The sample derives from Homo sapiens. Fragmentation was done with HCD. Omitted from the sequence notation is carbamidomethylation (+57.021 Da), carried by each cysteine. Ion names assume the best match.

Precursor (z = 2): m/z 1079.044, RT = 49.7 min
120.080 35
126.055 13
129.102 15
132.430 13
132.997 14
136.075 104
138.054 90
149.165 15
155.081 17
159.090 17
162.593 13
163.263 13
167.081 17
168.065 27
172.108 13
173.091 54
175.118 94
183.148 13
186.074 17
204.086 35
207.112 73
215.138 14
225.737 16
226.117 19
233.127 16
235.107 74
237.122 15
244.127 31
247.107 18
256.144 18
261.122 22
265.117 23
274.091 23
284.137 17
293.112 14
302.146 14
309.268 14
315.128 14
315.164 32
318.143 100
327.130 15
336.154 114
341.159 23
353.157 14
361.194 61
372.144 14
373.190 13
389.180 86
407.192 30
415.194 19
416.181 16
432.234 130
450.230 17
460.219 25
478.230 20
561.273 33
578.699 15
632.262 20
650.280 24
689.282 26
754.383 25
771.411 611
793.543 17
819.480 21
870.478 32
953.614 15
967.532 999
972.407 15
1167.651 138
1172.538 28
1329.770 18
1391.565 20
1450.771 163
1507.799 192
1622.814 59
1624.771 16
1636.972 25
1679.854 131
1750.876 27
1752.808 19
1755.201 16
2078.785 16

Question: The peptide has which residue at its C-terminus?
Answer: R = arginine.

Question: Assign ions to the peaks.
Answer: 175.12: y1+ +R; 361.19: y2+ +W; 432.23: y3+ +A; 561.27: y4+ +E; 771.41: y6+ +PL; 870.48: y7+ +V; 967.53: y8+ +P; 1167.65: y10+ +SL; 1450.77: y12+ +PW; 1507.80: y13+ +G; 1622.81: y14+ +D; 1679.85: y15+ +G; 1750.88: y16+ +A; 235.11: b2+ +AY; 336.15: b3+ +T; 407.19: b4+ +A; 478.23: b5+ +A; 650.28: b7+ +GD; 754.38: y6-NH3+; 318.14: b3-H2O+; 389.18: b4-H2O+; 460.22: b5-H2O+; 632.26: b7-H2O+; 689.28: b8-H2O+; 972.41: b10-H2O+; 1172.54: b12-H2O+; 207.11: a2+; 450.23: a5+; 155.08: int. GP; 173.09: int. TA; 226.12: int. TAA-H2O; 237.12: int. YT-CO; 244.13: int. TAA; 247.11: int. YT-H2O; 256.14: int. PW-CO; 265.12: int. YT; 284.14: int. PW; 315.13: int. AAGD; 327.13: int. GDGP; 341.16: int. GPW; 136.08: immonium Y; 159.09: immonium W

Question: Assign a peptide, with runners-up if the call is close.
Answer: AYTAAGDGPWSLPVPLEAWR (0.99)

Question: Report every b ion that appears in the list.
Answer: b2, b3, b4, b5 and b7.